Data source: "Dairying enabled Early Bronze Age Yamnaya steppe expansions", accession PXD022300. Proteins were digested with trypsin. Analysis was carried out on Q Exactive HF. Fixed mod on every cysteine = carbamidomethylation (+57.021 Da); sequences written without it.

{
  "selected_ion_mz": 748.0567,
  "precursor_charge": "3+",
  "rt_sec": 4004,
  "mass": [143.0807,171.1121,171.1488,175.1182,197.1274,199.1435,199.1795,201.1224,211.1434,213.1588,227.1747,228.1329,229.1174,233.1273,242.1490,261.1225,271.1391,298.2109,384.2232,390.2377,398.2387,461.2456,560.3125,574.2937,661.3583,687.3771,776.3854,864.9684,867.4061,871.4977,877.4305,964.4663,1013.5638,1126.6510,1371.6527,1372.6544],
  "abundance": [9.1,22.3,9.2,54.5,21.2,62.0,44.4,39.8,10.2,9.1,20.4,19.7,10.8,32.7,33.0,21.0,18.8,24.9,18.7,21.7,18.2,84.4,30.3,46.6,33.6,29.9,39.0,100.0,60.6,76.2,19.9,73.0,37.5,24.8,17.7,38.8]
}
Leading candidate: VVVFGAGAGLPYFSTDTVSAQR, 90%
Chemical formula: C102H156N26O31 | Precursor mass error: +2.4 ppm | Intensity explained: 55% | Cleavages seen: 10 of 21 | Precursor neutral mass: 2241.148 Da | Order not fixed by the main ion series: F4-L10, P11-F13, S19-Q21
Fragment ions:
175.1182	y_1
461.2456	y_4
560.3125	y_5
661.3583	y_6
776.3854	y_7
877.4305	y_8
964.4663	y_9
1371.6527	y_12
199.1435	b_2
298.2109	b_3
871.4977	b_10
171.1488	a_2
171.1121	int GL
201.1224	int TV
211.1434	int LP
233.1273	int PY-CO
242.1490	int AGL
261.1225	int PY